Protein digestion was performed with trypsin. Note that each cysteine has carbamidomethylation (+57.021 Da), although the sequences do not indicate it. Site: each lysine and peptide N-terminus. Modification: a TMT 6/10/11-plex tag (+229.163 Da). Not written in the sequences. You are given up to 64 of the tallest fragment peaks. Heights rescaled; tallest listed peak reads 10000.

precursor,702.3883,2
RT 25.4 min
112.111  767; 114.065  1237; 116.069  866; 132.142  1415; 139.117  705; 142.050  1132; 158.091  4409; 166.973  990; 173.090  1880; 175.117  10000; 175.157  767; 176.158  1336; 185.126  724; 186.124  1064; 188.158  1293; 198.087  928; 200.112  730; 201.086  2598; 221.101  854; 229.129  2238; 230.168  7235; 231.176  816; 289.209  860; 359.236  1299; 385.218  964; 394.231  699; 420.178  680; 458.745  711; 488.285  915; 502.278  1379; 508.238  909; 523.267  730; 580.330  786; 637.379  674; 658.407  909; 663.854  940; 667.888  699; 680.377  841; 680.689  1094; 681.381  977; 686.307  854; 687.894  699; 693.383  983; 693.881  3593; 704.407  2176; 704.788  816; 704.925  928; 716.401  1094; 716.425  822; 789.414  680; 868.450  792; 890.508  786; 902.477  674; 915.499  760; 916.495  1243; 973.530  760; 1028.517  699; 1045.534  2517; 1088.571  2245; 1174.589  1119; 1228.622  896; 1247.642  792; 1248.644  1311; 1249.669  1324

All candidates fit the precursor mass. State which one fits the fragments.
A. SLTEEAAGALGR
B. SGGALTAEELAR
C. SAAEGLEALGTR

The answer is B, SGGALTAEELAR. The b and y ions that match come to 2 for A, 10 for B and 1 for C.

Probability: 0.99
Fragment ions: 175.117: y1 +R, 359.236: y3 +LA, 488.285: y4 +E, 789.414: y7 +TAE, 902.477: y8 +L, 973.530: y9 +A, 502.278: b4, 716.425: b6 +LT, 916.495: b8 +AE, 1045.534: b9 +E, 158.091: y1-NH3, 229.129: y2-NH3, 289.209: a1, 693.383: prec-H2O++, 693.881: prec-NH3++, 230.168: tag ion